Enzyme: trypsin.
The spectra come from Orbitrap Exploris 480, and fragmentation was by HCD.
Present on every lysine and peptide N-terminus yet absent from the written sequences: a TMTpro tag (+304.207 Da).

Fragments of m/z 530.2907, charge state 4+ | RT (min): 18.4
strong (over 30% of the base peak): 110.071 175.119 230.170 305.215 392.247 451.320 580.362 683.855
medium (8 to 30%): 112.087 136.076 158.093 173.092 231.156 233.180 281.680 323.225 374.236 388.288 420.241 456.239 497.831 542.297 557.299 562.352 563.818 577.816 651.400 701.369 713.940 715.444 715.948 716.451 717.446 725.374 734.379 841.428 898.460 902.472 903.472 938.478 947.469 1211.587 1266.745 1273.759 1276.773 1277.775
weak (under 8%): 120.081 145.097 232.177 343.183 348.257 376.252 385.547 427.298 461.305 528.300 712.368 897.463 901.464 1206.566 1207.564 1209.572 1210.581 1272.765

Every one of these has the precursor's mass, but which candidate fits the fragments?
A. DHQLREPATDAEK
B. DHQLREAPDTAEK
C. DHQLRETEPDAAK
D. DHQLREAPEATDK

The answer is B.

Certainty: 99%
Fragment matches: 110.071 -> imm H | 112.087 -> imm R-NH3 | 145.097 -> int. TA-CO | 173.092 -> int. TA | 281.680 -> y2-H2O++ | 305.215 -> intact tag | 343.183 -> b3++ | 385.547 -> b7+++ | 392.247 -> a1 | 420.241 -> b1 | 451.320 -> y1 | 456.239 -> b9+++ | 542.297 -> b6++ | 557.299 -> b2 | 562.352 -> y2-H2O | 577.816 -> b7++ | 580.362 -> y2 | 651.400 -> y3 | 683.855 -> b9++ | 725.374 -> b10-H2O++ | 734.379 -> b10++